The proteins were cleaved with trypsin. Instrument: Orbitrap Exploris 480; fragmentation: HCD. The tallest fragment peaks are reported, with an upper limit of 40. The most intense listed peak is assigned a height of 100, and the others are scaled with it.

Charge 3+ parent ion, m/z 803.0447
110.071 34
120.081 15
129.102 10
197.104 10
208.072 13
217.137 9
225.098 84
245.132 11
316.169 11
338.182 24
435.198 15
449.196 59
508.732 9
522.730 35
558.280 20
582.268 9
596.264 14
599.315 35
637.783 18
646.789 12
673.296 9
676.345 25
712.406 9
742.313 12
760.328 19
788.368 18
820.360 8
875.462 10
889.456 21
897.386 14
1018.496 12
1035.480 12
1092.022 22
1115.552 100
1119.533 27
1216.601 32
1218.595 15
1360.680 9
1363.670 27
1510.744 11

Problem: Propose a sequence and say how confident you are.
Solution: {"SHIDGSYHFFTPENVMEIQR": "99%"}

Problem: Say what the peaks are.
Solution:
mz,ion
110.071,imm(H)
120.081,imm(F)
197.104,a2
225.098,b2
338.182,b3
435.198,b4-H2O
449.196,b8 2+
522.730,b9 2+
558.280,y9 2+
596.264,b10 2+
637.783,b11-H2O 2+
646.789,b11 2+
676.345,y5
742.313,b7-H2O
760.328,b7
889.456,y7
897.386,b8
1018.496,y8
1035.480,y17 2+
1092.022,y18 2+
1115.552,y9
1216.601,y10
1363.670,y11
1510.744,y12

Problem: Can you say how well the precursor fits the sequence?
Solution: Against the calculated m/z of 803.0427, the error is +2.5 ppm.

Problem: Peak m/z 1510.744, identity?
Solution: m/z 1510.744 represents y12, namely the last 12 residues (FFTPENVMEIQR), charge 1+.